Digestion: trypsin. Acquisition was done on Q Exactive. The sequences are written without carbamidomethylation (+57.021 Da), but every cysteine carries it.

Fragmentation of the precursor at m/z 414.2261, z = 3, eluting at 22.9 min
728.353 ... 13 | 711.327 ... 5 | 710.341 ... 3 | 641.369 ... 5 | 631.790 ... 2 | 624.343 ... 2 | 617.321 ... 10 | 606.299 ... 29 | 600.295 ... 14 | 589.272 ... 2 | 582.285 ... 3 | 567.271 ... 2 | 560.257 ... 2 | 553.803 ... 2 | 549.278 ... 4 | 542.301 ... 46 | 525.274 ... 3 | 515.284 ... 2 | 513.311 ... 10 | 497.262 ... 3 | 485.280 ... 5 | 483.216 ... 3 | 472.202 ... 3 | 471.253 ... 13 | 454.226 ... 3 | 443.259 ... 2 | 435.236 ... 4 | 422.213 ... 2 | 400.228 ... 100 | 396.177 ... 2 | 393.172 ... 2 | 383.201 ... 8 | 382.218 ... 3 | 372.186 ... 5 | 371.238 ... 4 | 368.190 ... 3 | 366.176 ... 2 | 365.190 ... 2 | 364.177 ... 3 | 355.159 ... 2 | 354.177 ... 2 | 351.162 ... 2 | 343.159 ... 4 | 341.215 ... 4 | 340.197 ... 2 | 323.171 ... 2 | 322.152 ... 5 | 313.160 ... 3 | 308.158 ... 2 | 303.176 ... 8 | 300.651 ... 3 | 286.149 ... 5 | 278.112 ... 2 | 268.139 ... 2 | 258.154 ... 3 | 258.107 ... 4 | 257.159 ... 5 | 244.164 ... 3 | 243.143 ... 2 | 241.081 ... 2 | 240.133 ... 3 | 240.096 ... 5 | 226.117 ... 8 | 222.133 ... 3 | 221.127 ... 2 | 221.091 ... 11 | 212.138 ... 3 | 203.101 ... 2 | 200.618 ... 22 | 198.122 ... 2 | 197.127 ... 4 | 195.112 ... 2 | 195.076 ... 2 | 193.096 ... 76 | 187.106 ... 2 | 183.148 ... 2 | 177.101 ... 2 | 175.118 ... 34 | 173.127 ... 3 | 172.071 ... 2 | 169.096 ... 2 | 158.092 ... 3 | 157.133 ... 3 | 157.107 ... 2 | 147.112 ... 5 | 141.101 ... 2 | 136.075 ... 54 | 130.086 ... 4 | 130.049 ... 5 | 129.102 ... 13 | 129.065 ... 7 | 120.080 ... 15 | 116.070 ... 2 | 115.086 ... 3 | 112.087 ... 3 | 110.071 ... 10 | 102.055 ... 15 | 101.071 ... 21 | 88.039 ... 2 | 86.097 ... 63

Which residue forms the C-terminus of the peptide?
Arginine [R].

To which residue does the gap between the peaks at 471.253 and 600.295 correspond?
The interval measures 129.042 and matches glutamate (E), residue mass 129.043.

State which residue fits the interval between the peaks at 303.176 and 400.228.
The peaks are 97.052 apart, matching proline (P) with residue mass 97.053.

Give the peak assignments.
175.118 → y1
303.176 → y2
400.228 → y3
200.618 → y3 2+
513.311 → y4
641.369 → y5
257.159 → b2
372.186 → b3
471.253 → b4
600.295 → b5
300.651 → b5 2+
728.353 → b6
157.107 → y1-H2O
158.092 → y1-NH3
286.149 → y2-NH3
382.218 → y3-H2O
383.201 → y3-NH3
624.343 → y5-NH3
240.133 → b2-NH3
120.080 → b2-H2O 2+
354.177 → b3-H2O
355.159 → b3-NH3
454.226 → b4-NH3
582.285 → b5-H2O
710.341 → b6-H2O
711.327 → b6-NH3
443.259 → a4
198.122 → internal PQ-CO
226.117 → internal PQ
240.096 → internal EQ-H2O
258.107 → internal EQ
343.159 → internal QDV
472.202 → internal QDVE
86.097 → Imm-L/I
88.039 → Imm-D
101.071 → Imm-Q
102.055 → Imm-E
112.087 → Imm-R-NH3

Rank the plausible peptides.
KQDVEQLPQR
ID confidence: very high, 99%